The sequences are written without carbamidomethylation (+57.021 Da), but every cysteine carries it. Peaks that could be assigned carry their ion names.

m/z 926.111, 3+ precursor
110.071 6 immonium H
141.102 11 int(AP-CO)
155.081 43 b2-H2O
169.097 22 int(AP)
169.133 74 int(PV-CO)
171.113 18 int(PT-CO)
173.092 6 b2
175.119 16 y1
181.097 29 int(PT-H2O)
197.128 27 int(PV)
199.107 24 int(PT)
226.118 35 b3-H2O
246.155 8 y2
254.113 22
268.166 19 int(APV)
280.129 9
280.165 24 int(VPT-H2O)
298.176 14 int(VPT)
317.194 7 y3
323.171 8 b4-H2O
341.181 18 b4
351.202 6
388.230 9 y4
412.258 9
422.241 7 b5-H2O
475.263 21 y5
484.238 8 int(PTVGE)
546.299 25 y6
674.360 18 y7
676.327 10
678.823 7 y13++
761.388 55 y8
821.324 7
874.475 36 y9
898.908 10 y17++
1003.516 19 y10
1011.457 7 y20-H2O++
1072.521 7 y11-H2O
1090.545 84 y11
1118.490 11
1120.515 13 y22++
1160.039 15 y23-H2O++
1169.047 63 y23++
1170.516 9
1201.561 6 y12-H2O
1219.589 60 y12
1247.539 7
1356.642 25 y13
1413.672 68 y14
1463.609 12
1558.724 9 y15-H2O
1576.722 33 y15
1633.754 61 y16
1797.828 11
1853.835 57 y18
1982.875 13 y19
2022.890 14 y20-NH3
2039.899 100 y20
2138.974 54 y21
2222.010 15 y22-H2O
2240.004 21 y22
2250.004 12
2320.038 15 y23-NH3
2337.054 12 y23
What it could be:
#1 ATAPVPTVGEGYGYGHESELSQASAAAR, probability 99%
PTMs: none; Monoisotopic mass: 2775.3100 Da; Share of listed intensity explained: 92%; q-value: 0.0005; Measured neutral mass: 2775.311 Da; Residues whose order the peaks leave open: A1-T2, A3-P4

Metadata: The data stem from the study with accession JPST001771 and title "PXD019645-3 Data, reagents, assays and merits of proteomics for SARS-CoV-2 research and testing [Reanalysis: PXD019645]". Experimental condition: material: cells. Cleaved with trypsin. Instrument: Orbitrap Fusion Lumos.